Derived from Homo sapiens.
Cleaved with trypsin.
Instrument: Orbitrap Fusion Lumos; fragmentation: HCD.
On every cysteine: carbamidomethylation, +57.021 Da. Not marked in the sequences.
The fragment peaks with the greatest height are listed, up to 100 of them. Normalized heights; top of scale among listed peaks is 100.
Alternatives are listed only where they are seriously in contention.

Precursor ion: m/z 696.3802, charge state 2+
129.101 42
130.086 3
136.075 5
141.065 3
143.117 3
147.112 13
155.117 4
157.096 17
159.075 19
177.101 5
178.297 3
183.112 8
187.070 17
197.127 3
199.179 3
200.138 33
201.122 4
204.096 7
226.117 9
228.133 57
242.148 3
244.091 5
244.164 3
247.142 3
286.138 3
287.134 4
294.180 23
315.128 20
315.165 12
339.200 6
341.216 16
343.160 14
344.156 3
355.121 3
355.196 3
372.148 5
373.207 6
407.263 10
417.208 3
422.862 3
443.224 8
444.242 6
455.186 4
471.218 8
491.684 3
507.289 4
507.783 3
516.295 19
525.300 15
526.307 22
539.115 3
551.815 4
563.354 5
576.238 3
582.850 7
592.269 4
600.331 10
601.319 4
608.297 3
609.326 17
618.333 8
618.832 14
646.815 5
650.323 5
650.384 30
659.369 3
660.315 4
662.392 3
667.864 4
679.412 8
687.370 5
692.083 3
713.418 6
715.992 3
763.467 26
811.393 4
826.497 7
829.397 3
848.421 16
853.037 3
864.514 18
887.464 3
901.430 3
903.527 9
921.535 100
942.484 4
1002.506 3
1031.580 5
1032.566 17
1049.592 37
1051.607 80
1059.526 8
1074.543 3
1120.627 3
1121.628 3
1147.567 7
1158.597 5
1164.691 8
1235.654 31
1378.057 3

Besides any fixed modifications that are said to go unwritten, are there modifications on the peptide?
Yes: formylation on K10.

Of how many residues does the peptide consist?
It contains 13 residues.

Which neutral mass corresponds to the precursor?
(m/z − 1.00728) × 2 = 1390.746 Da.

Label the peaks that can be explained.
147.11	y1 +K
294.18	y2 +F
407.26	y3 +I
563.35	y4 +K(fo)
650.38	y5 +S
763.47	y6 +L
864.51	y7 +T
921.54	y8 +G
1049.59	y9 +Q
525.30	y9^2+
1120.63	y10 +A
1235.65	y11 +D
618.33	y11^2+
667.86	y12^2+ +V
157.10	b2 +GV
343.16	b4 +DA
471.22	b5 +Q
829.40	b9
130.09	y1-NH3
903.53	y8-H2O
1031.58	y9-H2O
1032.57	y9-NH3
516.30	y9-H2O^2+
551.82	y10-H2O^2+
609.33	y11-H2O^2+
811.39	b9-H2O
129.10	a2
315.17	a4
443.22	a5
687.37	precursor-H2O^2+
141.07	int(GT-H2O)
159.08	int(GT)
183.11	int(LS-H2O)
187.07	int(DA)
201.12	int(LS)
286.14	int(VDA)
287.13	int(QGT)
315.13	int(DAQ)
372.15	int(DAQG)
1121.63	y10 M+1

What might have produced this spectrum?
GVDAQGTLSK(fo)IFK - fairly confident, 90%

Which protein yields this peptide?
Myelin basic protein (MBP, P02686), residues 277 to 289.

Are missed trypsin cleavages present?
No.

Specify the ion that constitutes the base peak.
The signal at m/z 921.535 is annotated y8: the last 8 residues (GTLSKIFK), charge 1+.

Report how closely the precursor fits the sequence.
Calc. m/z 696.3801, error +0.2 ppm.